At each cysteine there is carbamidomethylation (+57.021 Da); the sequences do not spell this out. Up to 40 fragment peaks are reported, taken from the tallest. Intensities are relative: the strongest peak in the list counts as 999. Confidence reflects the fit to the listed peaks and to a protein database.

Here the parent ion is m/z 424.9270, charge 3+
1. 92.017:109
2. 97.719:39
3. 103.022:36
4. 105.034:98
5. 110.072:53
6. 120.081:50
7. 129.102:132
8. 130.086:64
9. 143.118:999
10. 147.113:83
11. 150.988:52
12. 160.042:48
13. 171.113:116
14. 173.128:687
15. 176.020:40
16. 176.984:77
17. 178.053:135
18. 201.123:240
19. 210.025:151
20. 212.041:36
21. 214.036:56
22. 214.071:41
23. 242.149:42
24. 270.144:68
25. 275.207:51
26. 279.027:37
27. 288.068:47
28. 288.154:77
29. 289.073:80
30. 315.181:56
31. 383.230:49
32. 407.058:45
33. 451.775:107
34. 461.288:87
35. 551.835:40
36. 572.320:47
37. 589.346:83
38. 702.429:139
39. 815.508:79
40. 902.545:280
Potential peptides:
1) GISLSLIQWKK | very high
Modifications: none; Molecular formula: C60H101N15O15; Error: -0.8 ppm; Bonds covered: 8 of 10; Protein: RNA polymerase II transcriptional coactivator (Ssb-c31a, Q9VLR5); Measured neutral mass: 1271.759 Da
Assigned peaks:
129.102	y1-H2O
130.086	y1-NH3
143.118	a2
147.113	y1
171.113	b2
173.128	internal IS-CO
201.123	internal IS
242.149	internal IQ
270.144	internal SLS-H2O
275.207	y2
288.154	internal SLS
315.181	internal WK
451.775	y7 2+
461.288	y3
551.835	y9 2+
572.320	y4-NH3
589.346	y4
702.429	y5
815.508	y6
902.545	y7

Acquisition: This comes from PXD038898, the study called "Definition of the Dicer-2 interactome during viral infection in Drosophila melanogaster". Species: Drosophila melanogaster. Sample details: material: whole adult flies; extract: anti-GFP immunoprecipitate. Proteins were cut into peptides with trypsin. Instrument | Q Exactive.